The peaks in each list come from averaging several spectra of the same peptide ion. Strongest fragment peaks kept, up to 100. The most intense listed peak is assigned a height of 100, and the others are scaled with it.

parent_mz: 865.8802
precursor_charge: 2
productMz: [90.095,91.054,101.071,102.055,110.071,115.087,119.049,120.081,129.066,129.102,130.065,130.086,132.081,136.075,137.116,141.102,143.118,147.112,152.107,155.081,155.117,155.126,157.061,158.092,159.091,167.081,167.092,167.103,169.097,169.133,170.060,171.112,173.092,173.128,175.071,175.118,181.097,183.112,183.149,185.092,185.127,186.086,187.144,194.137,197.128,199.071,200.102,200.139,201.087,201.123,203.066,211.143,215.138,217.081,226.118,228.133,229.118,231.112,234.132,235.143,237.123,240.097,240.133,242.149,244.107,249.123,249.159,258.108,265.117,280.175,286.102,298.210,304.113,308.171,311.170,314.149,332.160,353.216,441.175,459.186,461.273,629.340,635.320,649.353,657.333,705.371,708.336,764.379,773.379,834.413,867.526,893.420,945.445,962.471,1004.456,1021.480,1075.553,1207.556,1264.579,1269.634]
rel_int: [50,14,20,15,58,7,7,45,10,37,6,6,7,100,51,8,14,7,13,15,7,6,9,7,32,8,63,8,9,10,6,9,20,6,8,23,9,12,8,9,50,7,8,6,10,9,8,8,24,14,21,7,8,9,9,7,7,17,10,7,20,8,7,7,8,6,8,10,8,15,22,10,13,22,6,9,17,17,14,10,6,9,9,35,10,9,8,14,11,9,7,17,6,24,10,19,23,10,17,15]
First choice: SDTYGWQEDSTYIR[+10.0083] (confidence 99%)
Mods: a heavy SILAC label on R14 | Molecular formula: C69[13C]6H105N15[15N]4O28 | Monoisotopic mass: 1729.7459 Da | Share of listed intensity explained: 28% | Bonds covered: 11 of 13 | Taxon: Escherichia coli
Fragment ions: imm Q 101.071 | imm E 102.055 | imm Y 136.075 | imm W 159.091 | a2 175.071 | y1 185.127 | b2 203.066 | b3-H2O 286.102 | y2 298.210 | b3 304.113 | y3 461.273 | y5 649.353 | y6 764.379 | y7 893.420 | y8-NH3 1004.456 | y8 1021.480 | y9 1207.556 | y10 1264.579

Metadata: Biological source: Escherichia coli. Fragmentation method: HCD.